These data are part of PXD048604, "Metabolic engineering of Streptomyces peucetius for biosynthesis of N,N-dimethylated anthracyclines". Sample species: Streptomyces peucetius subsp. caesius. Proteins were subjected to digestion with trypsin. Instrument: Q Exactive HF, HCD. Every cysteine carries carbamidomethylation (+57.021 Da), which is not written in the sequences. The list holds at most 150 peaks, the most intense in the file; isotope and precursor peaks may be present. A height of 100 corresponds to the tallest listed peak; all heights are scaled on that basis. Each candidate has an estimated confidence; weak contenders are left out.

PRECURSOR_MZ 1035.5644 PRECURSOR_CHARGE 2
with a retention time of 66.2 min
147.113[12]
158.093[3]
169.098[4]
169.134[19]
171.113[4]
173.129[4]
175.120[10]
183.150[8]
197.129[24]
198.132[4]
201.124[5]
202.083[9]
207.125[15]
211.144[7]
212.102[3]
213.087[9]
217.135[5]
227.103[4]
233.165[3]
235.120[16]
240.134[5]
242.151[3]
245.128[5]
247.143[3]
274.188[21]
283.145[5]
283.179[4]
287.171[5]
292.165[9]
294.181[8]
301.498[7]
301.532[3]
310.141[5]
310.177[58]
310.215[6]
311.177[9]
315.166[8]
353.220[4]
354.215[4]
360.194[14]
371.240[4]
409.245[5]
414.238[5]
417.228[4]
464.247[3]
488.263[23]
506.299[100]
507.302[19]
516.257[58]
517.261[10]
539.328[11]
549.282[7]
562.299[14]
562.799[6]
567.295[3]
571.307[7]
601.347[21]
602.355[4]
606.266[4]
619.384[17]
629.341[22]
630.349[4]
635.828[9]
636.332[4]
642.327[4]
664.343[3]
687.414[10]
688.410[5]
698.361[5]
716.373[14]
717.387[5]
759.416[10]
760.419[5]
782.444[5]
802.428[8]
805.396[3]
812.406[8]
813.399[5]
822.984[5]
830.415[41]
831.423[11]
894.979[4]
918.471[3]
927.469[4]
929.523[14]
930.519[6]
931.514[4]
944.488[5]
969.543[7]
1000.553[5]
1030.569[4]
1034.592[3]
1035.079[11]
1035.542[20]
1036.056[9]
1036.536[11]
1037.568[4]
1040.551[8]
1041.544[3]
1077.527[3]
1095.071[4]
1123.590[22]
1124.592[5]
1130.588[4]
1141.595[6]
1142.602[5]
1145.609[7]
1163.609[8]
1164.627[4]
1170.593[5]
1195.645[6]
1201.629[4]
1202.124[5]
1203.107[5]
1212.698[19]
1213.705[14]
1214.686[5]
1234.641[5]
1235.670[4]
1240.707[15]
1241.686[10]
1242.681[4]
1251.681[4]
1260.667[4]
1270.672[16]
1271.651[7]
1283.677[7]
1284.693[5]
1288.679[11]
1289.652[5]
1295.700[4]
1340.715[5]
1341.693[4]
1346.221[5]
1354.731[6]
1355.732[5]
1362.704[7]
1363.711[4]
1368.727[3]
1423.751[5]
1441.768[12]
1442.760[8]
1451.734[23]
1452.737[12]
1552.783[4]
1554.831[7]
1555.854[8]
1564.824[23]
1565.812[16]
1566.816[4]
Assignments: y1 = 147.113, int AP = 169.098, int PV-28 = 169.134, int VA = 171.113, int LS-28 = 173.129, int PL-28 = 183.150, int PV = 197.129, int PV isotope = 198.132, int LS = 201.124, int SN = 202.083, int PH-28 = 207.125, int PL = 211.144, int NP = 212.102, int PH = 235.120, y2-18 = 292.165, y2 = 310.177, int LPV = 310.215, y2 isotope = 311.177, int LSN = 315.166, int PVY = 360.194, y3 = 409.245, a5 = 488.263, y4 = 506.299, y4 isotope = 507.302, b5 = 516.257, b5 isotope = 517.261, int PHLSN = 549.282, b11-18^2+ = 562.299, b11-18^2+ isotope = 562.799, b11^2+ = 571.307, a6 = 601.347, a6 isotope = 602.355, y5 = 619.384, b6 = 629.341, b6 isotope = 630.349, b12-18^2+ = 635.828, b12-18^2+ isotope = 636.332, b7-18 = 698.361, b7 = 716.373, y6 = 782.444, b8-18 = 812.406, b8-17 = 813.399, b8 = 830.415, b8 isotope = 831.423, y15^2+ = 894.979, b9 = 927.469, y7 = 929.523, y7 isotope = 930.519, y7 2nd isotope = 931.514, y8 = 1030.569, b10 = 1040.551, b11-18 = 1123.590, b11-18 isotope = 1124.592, b11 = 1141.595, b11 isotope = 1142.602, y10 = 1240.707, a12 = 1260.667, b12-18 = 1270.672, b12-17 = 1271.651, b12 = 1288.679, y11 = 1354.731, y11 isotope = 1355.732, y12-18 = 1423.751, y12 = 1441.768, y12 isotope = 1442.760, b13 = 1451.734, b13 isotope = 1452.737, b14 = 1564.824
Call: [Gln->pyro-Glu]-QVAPHLSNPLTFYLPVYK [secure]
Mods: cyclisation to pyroglutamate on the N-terminus; Formula: C101H148N22O25; Precursor error: +7.6 ppm; Share of listed intensity explained: 64%; Backbone bonds with an ion: 14 of 17; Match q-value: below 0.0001; Measured neutral mass: 2069.114 Da